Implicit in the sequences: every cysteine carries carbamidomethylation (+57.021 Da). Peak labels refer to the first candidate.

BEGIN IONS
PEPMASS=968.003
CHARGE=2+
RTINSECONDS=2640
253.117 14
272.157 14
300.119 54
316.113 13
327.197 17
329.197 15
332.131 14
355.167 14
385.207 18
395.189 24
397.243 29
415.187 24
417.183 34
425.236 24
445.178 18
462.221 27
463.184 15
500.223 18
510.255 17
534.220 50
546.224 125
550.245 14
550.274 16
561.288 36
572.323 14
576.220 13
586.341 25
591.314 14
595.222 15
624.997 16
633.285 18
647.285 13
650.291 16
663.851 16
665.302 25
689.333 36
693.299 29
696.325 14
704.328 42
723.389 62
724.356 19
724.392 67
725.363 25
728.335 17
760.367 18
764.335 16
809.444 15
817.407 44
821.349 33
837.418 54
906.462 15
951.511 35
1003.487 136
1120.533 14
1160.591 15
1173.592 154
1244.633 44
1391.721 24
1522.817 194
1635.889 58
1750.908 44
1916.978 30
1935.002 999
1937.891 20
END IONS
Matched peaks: 329.197 -> y3, 586.341 -> y6, 723.389 -> y7, 951.511 -> y9, 663.851 -> y12++, 1522.817 -> y14, 1635.889 -> y15, 1750.908 -> y16, 300.119 -> b3, 510.255 -> b5, 724.356 -> b7, 809.444 -> y15-H2O++, 395.189 -> b4-H2O, 591.314 -> b6-H2O, 1935.002 -> prec
Best hit: SPDLPVDIFLDHGVTGPR
Certainty: 99%
Modifications: none; Molecular formula: C87H135N23O27; Calculated mass: 1933.9898 Da; Intensity explained: 51%; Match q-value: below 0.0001; Protein: Spermidine/putrescine import ATP-binding protein PotA (potA, A0A0H3CCT0); Organism: Caulobacter vibrioides; Observed mass: 1933.991 Da; Residues whose order the peaks leave open: S1-P2, I8-F9, L10-D11, G13-T15, G16-R18
Probable second peptide in the scan: MVDAEFAGIWQQVEADK [z=2] - 417.183 -> b4, 462.221 -> y4, 546.224 -> b5, 561.288 -> y5, 693.299 -> b6, 764.335 -> b7, 817.407 -> y7, 821.349 -> b8, 1003.487 -> y8, 1173.592 -> y10, 1244.633 -> y11

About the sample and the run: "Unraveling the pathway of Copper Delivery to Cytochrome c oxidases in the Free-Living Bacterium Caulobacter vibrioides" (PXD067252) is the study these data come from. The material is from Caulobacter vibrioides NA1000. Conditions of this sample: strain: NA1000; material: whole cells. The peptides come from proteins digested with trypsin. Source instrument: timsTOF Pro.